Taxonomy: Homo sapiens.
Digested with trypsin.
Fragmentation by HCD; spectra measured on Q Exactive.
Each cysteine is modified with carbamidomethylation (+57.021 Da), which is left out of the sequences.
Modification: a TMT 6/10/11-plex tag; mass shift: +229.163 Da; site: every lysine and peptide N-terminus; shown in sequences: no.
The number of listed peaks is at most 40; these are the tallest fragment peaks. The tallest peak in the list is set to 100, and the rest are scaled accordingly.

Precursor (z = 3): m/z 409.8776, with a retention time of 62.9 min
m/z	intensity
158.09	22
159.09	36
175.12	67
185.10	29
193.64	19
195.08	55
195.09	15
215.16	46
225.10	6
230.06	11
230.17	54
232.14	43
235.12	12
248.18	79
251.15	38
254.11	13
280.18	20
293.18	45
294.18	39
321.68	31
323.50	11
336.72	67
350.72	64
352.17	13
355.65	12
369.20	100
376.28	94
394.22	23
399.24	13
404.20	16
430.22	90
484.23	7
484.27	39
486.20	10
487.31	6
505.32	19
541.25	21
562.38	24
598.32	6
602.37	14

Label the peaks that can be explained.
y1 +R: 175.12
y2 +G: 232.14
y3 +H: 369.20
y3^2: 185.10
y5 +GD: 541.25
b1^2 +R: 193.64
b2^2 +D: 251.15
b5^2 +WGD: 430.22
y1-NH3: 158.09
y3-NH3: 352.17
y6-NH3^2: 355.65
b2-NH3: 484.27
prec-NH3^3: 404.20
internal HG: 195.09
immonium W: 159.09
tag ion: 230.17

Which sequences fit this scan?
RDWGDHGR [99%]

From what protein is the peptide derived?
Scaffold attachment factor B1 (SAFB, Q15424), residues 819 to 826.

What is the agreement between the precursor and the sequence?
With a calculated m/z of 409.8775, the error comes to +0.2 ppm.

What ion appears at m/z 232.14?
m/z 232.14 = y2; the last 2 residues (GR), charge 1+.